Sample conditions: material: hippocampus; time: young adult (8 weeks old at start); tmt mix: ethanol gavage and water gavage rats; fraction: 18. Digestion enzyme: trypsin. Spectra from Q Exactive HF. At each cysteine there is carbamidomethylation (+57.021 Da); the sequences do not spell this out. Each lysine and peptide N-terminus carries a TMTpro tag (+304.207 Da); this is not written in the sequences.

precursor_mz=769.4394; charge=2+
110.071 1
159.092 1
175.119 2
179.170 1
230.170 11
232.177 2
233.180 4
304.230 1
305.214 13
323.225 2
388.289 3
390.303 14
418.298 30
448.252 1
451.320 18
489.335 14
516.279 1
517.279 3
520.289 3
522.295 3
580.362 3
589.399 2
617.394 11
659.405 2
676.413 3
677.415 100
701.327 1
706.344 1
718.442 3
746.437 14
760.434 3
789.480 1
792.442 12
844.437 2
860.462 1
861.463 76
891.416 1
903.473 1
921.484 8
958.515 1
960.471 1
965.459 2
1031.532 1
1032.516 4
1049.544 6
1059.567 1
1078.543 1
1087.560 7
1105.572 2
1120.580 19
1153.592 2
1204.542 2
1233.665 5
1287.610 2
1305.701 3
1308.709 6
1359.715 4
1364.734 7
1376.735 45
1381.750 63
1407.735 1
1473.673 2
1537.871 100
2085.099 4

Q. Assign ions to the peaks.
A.
* 451.32 = y1
* 580.36 = y2
* 677.42 = y3
* 792.44 = y4
* 921.48 = y5
* 1049.54 = y6
* 1120.58 = y7
* 418.30 = b1
* 489.34 = b2
* 617.39 = b3
* 746.44 = b4
* 861.46 = b5
* 958.52 = b6
* 1087.56 = b7
* 659.41 = y3-H2O
* 903.47 = y5-H2O
* 1031.53 = y6-H2O
* 1032.52 = y6-NH3
* 844.44 = b5-NH3
* 390.30 = a1
* 589.40 = a3
* 718.44 = a4
* 1059.57 = a7
* 760.43 = prec-H2O 2+
* 1537.87 = prec
* 305.21 = tag ion

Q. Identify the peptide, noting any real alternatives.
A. IAQEDPEK (confidence 99%)

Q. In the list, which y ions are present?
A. y1, y2, y3, y4, y5, y6 and y7.